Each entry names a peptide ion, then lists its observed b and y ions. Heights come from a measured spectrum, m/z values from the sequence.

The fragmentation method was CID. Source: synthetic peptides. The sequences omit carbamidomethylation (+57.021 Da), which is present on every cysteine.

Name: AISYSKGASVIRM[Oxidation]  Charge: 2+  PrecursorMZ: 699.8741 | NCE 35
272.160, int 6 "b3"
435.224, int 17 "b4"
439.250, int 6 "y8++"
482.766, int 11 "y9++"
522.256, int 22 "b5"
534.307, int 11 "y4"
564.298, int 11 "y10++"
607.814, int 89 "y11++"
621.339, int 22 "y5"
650.351, int 11 "b6"
664.356, int 22 "y12++"
692.376, int 11 "y6"
749.397, int 100 "y7"
778.409, int 11 "b8"
877.492, int 22 "y8"
964.524, int 39 "y9"
1214.620, int 11 "y11"

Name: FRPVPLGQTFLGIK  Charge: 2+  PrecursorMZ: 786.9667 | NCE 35
260.197, int 3 "y2"
304.177, int 20 "b2"
317.218, int 12 "y3"
384.232, int 2 "b7++"
401.230, int 2 "b3"
403.742, int 1 "y7++"
430.302, int 11 "y4"
448.261, int 4 "b8++"
498.785, int 6 "b9++"
500.298, int 24 "b4"
537.321, int 10 "y10++"
572.319, int 9 "b10++"
577.371, int 13 "y5"
586.856, int 1 "y11++"
597.351, int 7 "b5"
628.861, int 12 "b11++"
635.382, int 3 "y12++"
657.372, int 38 "b12++"
678.419, int 8 "y6"
710.435, int 12 "b6"
713.914, int 20 "b13++"
767.456, int 11 "b7"
806.477, int 2 "y7"
863.499, int 11 "y8"
895.515, int 15 "b8"
976.583, int 3 "y9"
996.562, int 12 "b9"
1073.635, int 53 "y10"
1143.631, int 26 "b10"
1172.704, int 11 "y11"
1256.715, int 48 "b11"
1269.757, int 100 "y12"
1313.736, int 55 "b12"
1425.858, int 1 "y13"
1426.821, int 55 "b13"

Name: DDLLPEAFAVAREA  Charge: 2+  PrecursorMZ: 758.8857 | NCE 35
231.061, int 1 "b2"
344.145, int 26 "b3"
375.199, int 7 "y3"
446.236, int 15 "y4"
457.229, int 31 "b4"
530.775, int 16 "y10++"
545.304, int 6 "y5"
554.282, int 1 "b5"
587.317, int 8 "y11++"
616.341, int 10 "y6"
643.859, int 9 "y12++"
649.841, int 24 "b12++"
683.325, int 4 "b6"
701.372, int 10 "y13++"
714.362, int 40 "b13++"
834.447, int 2 "y8"
901.430, int 9 "b8"
963.489, int 1 "y9"
972.467, int 9 "b9"
1060.542, int 100 "y10"
1071.536, int 14 "b10"
1142.573, int 6 "b11"
1173.626, int 4 "y11"
1298.674, int 9 "b12"

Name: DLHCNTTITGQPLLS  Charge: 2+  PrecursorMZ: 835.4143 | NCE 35
366.177, int 1 "b3"
429.271, int 35 "y4"
478.219, int 1 "b8++"
526.208, int 1 "b4"
528.743, int 2 "b9++"
557.329, int 3 "y5"
614.351, int 4 "y6"
621.283, int 3 "b11++"
669.809, int 5 "b12++"
715.398, int 30 "y7"
721.359, int 3 "y13++"
726.351, int 32 "b13++"
741.298, int 7 "b6"
777.901, int 11 "y14++"
782.893, int 100 "b14++"
828.483, int 2 "y8"
929.530, int 4 "y9"
955.430, int 38 "b8"
1030.578, int 2 "y10"
1056.478, int 14 "b9"
1113.499, int 3 "b10"
1241.558, int 66 "b11"
1451.695, int 2 "b13"

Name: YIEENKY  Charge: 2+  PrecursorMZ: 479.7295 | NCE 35
182.081, int 12 "y1"
277.155, int 31 "b2"
310.176, int 2 "y2"
389.193, int 12 "b6++"
398.198, int 2 "y6++"
406.197, int 6 "b3"
424.219, int 5 "y3"
535.240, int 5 "b4"
553.262, int 12 "y4"
649.283, int 2 "b5"
682.304, int 100 "y5"
777.378, int 11 "b6"
795.388, int 5 "y6"

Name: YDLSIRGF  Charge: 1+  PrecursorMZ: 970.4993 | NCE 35
579.325, int 1 "y5"
692.409, int 100 "y6"
748.399, int 9 "b6"
805.420, int 2 "b7"

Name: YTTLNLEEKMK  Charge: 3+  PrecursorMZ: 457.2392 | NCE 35
265.118, int 10 "b2"
389.212, int 1 "y6++"
406.248, int 1 "y3"
502.776, int 6 "y8++"
535.291, int 3 "y4"
553.300, int 100 "y9++"
603.824, int 18 "y10++"
664.333, int 2 "y5"

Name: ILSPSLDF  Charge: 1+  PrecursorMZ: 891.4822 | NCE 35
394.197, int 2 "y3"
411.260, int 2 "b4"
481.229, int 1 "y4"
498.292, int 6 "b5"
578.282, int 100 "y5"
611.376, int 18 "b6"
665.314, int 58 "y6"
726.403, int 24 "b7"

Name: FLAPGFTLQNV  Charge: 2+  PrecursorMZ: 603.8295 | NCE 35
232.129, int 3 "y2"
261.160, int 23 "b2"
332.197, int 45 "b3"
360.188, int 3 "y3"
473.272, int 5 "y4"
486.271, int 3 "b5"
574.320, int 43 "y5"
633.340, int 48 "b6"
734.387, int 5 "b7"
847.471, int 2 "b8"
875.462, int 100 "y8"
946.499, int 1 "y9"
975.530, int 8 "b9"
1089.573, int 2 "b10"

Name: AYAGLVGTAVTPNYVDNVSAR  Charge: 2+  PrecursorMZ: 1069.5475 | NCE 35
333.188, int 3 "y3"
432.257, int 1 "y4"
476.250, int 5 "b5"
546.299, int 4 "y5"
575.319, int 10 "b6"
632.340, int 2 "b7"
661.326, int 8 "y6"
733.388, int 4 "b8"
760.395, int 7 "y7"
804.425, int 17 "b9"
831.926, int 2 "y16++"
888.468, int 2 "y17++"
903.493, int 27 "b10"
916.979, int 2 "y18++"
923.458, int 2 "y8"
952.497, int 4 "y19++"
1004.541, int 30 "b11"
1037.501, int 3 "y9"
1134.554, int 100 "y10"
1235.601, int 100 "y11"
1334.670, int 51 "y12"
1378.700, int 2 "b14"
1405.707, int 18 "y13"
1477.769, int 4 "b15"
1506.755, int 7 "y14"
1563.776, int 30 "y15"
1592.796, int 2 "b16"
1662.845, int 6 "y16"
1805.907, int 5 "b18"
1892.939, int 1 "b19"
1963.976, int 1 "b20"

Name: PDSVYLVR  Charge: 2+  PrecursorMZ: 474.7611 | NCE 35
175.119, int 8 "y1"
213.087, int 31 "b2"
274.187, int 10 "y2"
275.671, int 3 "y4++"
300.119, int 17 "b3"
387.271, int 23 "y3"
399.187, int 16 "b4"
550.335, int 100 "y4"
562.251, int 6 "b5"
649.403, int 20 "y5"
675.335, int 6 "b6"
736.435, int 98 "y6"
774.403, int 4 "b7"
851.462, int 32 "y7"

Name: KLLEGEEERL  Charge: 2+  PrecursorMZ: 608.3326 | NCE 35
242.186, int 7 "b2"
271.171, int 1 "b5++"
288.203, int 9 "y2"
338.169, int 5 "y5++"
355.270, int 9 "b3"
400.213, int 2 "b7++"
417.246, int 37 "y3"
484.313, int 12 "b4"
487.743, int 2 "y8++"
541.334, int 2 "b5"
542.785, int 27 "b9++"
544.285, int 4 "y9++"
546.288, int 17 "y4"
670.377, int 6 "b6"
675.331, int 7 "y5"
732.352, int 81 "y6"
799.420, int 24 "b7"
861.395, int 59 "y7"
928.462, int 8 "b8"
974.479, int 100 "y8"
1087.563, int 52 "y9"